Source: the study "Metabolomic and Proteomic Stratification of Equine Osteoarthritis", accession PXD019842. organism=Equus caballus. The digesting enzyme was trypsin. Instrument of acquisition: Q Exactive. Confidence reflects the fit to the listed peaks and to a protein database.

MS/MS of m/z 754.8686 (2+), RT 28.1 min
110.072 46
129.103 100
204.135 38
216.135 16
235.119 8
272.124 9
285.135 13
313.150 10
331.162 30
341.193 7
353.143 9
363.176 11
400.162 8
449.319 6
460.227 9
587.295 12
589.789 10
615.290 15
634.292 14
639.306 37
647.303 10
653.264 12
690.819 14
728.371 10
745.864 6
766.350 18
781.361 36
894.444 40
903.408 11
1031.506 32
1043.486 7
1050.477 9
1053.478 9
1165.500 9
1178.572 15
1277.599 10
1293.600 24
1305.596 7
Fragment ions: no ion series assigned
Ranked matches: no peptide assigned